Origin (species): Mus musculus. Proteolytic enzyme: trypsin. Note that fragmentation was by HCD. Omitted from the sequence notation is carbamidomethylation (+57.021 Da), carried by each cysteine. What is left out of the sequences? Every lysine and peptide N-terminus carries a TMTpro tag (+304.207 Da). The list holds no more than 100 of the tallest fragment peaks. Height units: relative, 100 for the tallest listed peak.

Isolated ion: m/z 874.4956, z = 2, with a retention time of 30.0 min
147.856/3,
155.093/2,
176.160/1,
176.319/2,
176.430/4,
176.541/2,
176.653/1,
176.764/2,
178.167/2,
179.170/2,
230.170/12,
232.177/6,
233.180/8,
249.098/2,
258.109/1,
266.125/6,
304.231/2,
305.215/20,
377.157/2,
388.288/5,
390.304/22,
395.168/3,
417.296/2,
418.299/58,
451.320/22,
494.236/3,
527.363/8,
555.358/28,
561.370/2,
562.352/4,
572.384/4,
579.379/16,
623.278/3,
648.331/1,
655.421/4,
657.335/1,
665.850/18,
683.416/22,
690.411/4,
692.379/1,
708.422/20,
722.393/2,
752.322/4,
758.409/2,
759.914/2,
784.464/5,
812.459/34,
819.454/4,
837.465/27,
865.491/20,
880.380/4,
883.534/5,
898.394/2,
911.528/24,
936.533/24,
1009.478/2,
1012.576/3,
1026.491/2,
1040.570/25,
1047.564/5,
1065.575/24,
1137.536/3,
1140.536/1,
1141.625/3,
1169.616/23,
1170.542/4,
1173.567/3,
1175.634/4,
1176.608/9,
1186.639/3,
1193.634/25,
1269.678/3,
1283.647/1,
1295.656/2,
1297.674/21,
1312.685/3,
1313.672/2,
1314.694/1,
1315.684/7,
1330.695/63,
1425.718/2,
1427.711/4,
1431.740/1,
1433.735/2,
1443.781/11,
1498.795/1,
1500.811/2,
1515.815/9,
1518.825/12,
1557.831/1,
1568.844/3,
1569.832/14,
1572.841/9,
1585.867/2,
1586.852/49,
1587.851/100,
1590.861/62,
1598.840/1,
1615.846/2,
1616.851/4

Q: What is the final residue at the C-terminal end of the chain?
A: It is lysine (K).

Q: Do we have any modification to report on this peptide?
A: Nope.

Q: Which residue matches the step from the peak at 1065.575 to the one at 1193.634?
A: The gap is 128.059, which matches glutamine (Q), residue mass 128.059.

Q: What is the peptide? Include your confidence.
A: IHQEVEEQK
Match confidence: confident

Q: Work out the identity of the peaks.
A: 451.320 = y1+; 579.379 = y2+; 708.422 = y3+; 837.465 = y4+; 936.533 = y5+; 1065.575 = y6+; 1193.634 = y7+; 1330.695 = y8+; 665.850 = y8++; 418.299 = b1+; 555.358 = b2+; 683.416 = b3+; 812.459 = b4+; 911.528 = b5+; 1040.570 = b6+; 1169.616 = b7+; 1297.674 = b8+; 561.370 = y2-H2O+; 562.352 = y2-NH3+; 690.411 = y3-H2O+; 819.454 = y4-H2O+; 1047.564 = y6-H2O+; 1175.634 = y7-H2O+; 1176.608 = y7-NH3+; 1312.685 = y8-H2O+; 1313.672 = y8-NH3+; 657.335 = y8-NH3++; 390.304 = a1+; 527.363 = a2+; 655.421 = a3+; 784.464 = a4+; 883.534 = a5+; 1012.576 = a6+; 1141.625 = a7+; 1269.678 = a8+; 865.491 = precursor-H2O++; 258.109 = internal-QE; 266.125 = internal-HQ; 377.157 = internal-HQE-H2O; 395.168 = internal-HQE; 494.236 = internal-HQEV; 305.215 = intact tag

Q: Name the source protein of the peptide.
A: IQ calmodulin-binding motif-containing protein 1 (Iqcb1, Q8BP00), residues 285 to 293.

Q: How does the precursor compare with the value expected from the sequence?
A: +0.3 ppm, based on a calculated m/z of 874.4953.

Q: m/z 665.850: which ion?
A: Identity of m/z 665.850: y8++ - the last 8 residues (HQEVEEQK), charge 2+.